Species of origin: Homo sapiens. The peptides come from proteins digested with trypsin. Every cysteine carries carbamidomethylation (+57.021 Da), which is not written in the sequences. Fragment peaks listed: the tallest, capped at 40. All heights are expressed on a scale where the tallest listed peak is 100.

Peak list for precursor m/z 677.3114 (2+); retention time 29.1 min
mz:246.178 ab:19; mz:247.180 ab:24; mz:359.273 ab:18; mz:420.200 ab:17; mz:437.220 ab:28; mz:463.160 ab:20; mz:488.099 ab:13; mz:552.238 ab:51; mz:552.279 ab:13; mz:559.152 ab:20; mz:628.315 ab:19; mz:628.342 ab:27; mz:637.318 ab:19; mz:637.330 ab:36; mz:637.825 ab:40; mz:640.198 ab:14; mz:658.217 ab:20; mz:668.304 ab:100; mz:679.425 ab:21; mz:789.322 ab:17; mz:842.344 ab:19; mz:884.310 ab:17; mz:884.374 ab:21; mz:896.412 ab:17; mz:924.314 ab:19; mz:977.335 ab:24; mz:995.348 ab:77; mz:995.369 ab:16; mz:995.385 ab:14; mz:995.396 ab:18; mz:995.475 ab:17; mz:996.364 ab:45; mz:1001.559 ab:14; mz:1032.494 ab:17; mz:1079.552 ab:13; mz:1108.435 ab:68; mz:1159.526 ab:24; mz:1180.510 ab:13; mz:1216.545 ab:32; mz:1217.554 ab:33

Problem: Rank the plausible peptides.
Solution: HGEIDY(ph)EAIVK
P(correct): 99%
Other contenders: none

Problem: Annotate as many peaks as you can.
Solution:
668.304 precursor-H2O^2+
995.348 b8
1108.435 b9
552.238 b5
1217.554 y10 iso1
1216.545 y10
437.220 b4
977.335 b8-H2O
1159.526 y9
246.178 y2
628.315 precursor-H3PO4^2+
924.314 b7

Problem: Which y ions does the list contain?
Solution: y2, y9 and y10.

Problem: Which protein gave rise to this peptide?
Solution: 26S proteasome regulatory subunit 10B (PSMC6, P62333), residues 323 to 333.

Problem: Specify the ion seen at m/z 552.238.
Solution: The peak at m/z 552.238 belongs to b5, i.e. the first 5 residues (HGEID), charge 1+.